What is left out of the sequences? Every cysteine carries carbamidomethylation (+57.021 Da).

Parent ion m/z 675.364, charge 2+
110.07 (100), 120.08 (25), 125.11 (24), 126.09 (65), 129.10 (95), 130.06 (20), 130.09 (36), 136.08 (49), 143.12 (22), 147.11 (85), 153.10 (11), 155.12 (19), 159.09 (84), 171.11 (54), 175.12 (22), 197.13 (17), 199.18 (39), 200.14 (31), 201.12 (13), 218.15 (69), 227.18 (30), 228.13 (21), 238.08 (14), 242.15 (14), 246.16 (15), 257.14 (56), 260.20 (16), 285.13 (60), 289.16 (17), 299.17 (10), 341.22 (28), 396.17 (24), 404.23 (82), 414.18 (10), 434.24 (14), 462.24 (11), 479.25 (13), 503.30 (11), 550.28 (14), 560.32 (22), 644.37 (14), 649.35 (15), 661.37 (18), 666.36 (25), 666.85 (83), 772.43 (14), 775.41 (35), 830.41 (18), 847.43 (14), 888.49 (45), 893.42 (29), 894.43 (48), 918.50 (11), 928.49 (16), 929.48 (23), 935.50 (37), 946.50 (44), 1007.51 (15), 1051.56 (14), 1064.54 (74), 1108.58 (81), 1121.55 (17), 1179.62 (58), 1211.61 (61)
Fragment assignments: 129.10 [y1-H2O]; 147.11 [y1]; 159.09 [imm W]; 666.85 [p-NH3²⁺]; 404.23 [y3]; 1108.58 [y10]; 218.15 [y2]; 1179.62 [y11]; 171.11 [b1]; 136.08 [imm Y]; 888.49 [y8]; 946.50 [b9]; 130.09 [y1-NH3]; 775.41 [y7]; 200.14 [y2-H2O]; 666.36 [p-H2O²⁺]; 929.48 [b9-NH3]; 143.12 [a1]; 560.32 [y5]; 228.13 [int(LN)]; 830.41 [b8-NH3]; 661.37 [y6]; 928.49 [b9-H2O]; 847.43 [b8]; 434.24 [a4]; 1051.56 [y9]; 242.15 [b2]; 201.12 [y2-NH3]; 462.24 [b4]; 503.30 [y4]; 299.17 [b3]
Leading candidate: (+42.01)-KAGYLNTGVWAK [fairly confident]
Theoretical neutral mass: 1348.7139 Da
Bond coverage: 11 of 11
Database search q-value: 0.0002
Protein: Phosphoserine aminotransferase (serC, A0A2D3L5L3)
Species: Prevotella intermedia
Precursor neutral mass: 1348.713 Da

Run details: In terms of species, the sample is from Prevotella intermedia ATCC 25611 = DSM 20706. The sample: strain: ATCC 25611; medium: brain-heart infusion and tryptic soy broth with hemin, vitamin K and cysteine; time: 24 h growth. Proteins were proteolysed with trypsin. Run on Orbitrap Fusion Lumos.